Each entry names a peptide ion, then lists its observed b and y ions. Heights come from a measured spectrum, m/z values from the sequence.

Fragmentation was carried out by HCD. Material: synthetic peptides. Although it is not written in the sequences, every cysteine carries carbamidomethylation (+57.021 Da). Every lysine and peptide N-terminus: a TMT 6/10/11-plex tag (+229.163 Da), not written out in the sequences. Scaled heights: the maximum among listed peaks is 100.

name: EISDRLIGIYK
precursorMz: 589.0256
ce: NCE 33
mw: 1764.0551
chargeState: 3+
m_z: [359.213,376.276,415.732,472.297,528.816,539.339,546.361,557.327,613.869,647.390,652.423,674.356,695.401,703.932,709.445,822.529,935.613]
rel_int: [32,52,59,25,13,100,97,11,14,12,11,58,12,34,86,25,23]
assignment: ["b1","y1","b5^2","b2","b7^2","y2","y7^2","b8^2","b9^2","y9^2","y3","b4","b10^2","y10^2","y4","y5","y6"]

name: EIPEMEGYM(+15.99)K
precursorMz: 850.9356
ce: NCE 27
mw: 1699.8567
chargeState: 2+
m_z: [359.213,376.276,472.297,698.392,743.396,829.433,958.475,1229.574]
rel_int: [57,14,100,7,14,7,14,43]
assignment: ["b1","y1","b2","b4","y4","b5","b6","y8"]

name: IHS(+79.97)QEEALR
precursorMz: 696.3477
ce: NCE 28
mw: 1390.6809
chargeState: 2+
m_z: [175.119,288.203,343.254,359.240,480.313,488.283,517.231,525.224,552.750,617.325,745.384,904.413,912.382,1033.455,1049.441,1104.492,1217.577]
rel_int: [69,12,100,58,44,34,6,10,17,11,41,9,8,8,6,4,7]
assignment: ["y1","y2","b1","y3","b2","y4","b6^2","y8^2","b7^2","y5","y6","b5","y7","b6","y8","b7","b8"]

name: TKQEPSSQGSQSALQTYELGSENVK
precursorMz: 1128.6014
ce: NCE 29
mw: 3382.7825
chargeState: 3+
m_z: [376.276,473.292,475.344,589.387,672.880,701.391,718.430,744.907,805.462,808.936,816.534,852.452,862.483,887.970,944.512,945.577,975.567,1008.542,1059.066,1104.610,1140.597,1205.119,1261.661,1267.673,1290.171,1333.687,1344.752,1368.721,1401.774,1488.806,1496.779,1609.864,1616.864,1774.934]
rel_int: [51,13,13,30,9,8,15,19,30,44,8,53,100,85,58,32,54,74,25,44,17,51,18,48,9,8,9,47,21,13,38,13,9,7]
assignment: ["y1","b4^2","y2","y3","b8^2","b9^2","y4","b10^2","y5","b11^2","b3","b12^2","y6","b13^2","b14^2","b4","y7","b15^2","b16^2","y8","b17^2","b18^2","b19^2","y9","b20^2","b21^2","b8","y10","b9","b10","y11","y12","b11","b13"]

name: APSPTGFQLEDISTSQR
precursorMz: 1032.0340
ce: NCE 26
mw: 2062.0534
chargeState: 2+
m_z: [175.119,301.207,303.178,390.210,398.260,485.292,491.257,578.289,683.393,691.373,740.414,789.892,806.400,833.408,881.934,887.482,935.443,1015.541,1048.527,1128.625,1176.585,1257.668,1323.654,1372.695,1380.675,1481.723,1485.779,1572.811,1578.776,1665.808,1762.861,1888.949]
rel_int: [13,100,3,5,5,24,5,12,9,74,7,24,16,3,27,10,11,11,14,6,12,10,7,36,16,6,6,2,21,6,66,5]
assignment: ["y1","b1","y2","y3","b2","b3","y4","y5","b5","y6","b6","y14^2","y7","y15^2","y16^2","b7","y8","b8","y9","b9","y10","b10","y11","b11","y12","y13","b12","b13","y14","y15","y16","b16"]

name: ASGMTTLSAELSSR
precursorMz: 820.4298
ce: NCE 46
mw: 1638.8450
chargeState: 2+
m_z: [175.119,262.151,301.207,349.183,388.239,445.261,462.267,576.301,591.310,662.347,677.349,749.379,778.397,862.463,891.481,963.511,978.513,1049.550,1178.592,1339.652]
rel_int: [100,20,65,16,38,69,38,61,6,7,57,6,61,8,15,6,13,3,3,5]
assignment: ["y1","y2","b1","y3","b2","b3","y4","b4","y5","y6","b5","y7","b6","y8","b7","y9","b8","b9","b10","y13"]

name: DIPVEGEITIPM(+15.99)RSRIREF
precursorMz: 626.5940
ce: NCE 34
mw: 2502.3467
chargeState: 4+
m_z: [166.086,345.197,458.281,512.289,555.334,564.314,574.310,604.322,617.324,654.402,660.864,682.698,711.388,767.930,783.445,832.451,840.466,860.962,925.483,969.509,970.527]
rel_int: [8,16,100,10,6,6,16,6,8,43,2,2,16,8,18,2,10,12,8,14,6]
assignment: ["y1","b1","b2","y12^3","b3","y4","y14^3","y9^2","y15^3","b4","y10^2","y17^3","y11^2","y12^2","b5","y13^2","b6","y14^2","y15^2","b7","b15^2"]

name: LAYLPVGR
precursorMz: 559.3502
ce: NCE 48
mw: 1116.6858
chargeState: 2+
m_z: [175.119,232.140,271.176,343.254,414.291,428.262,541.346,577.355,690.439,704.409,775.446]
rel_int: [58,10,13,45,90,39,11,100,43,10,15]
assignment: ["y1","y2","y5^2","b1","b2","y4","y5","b3","b4","y6","y7"]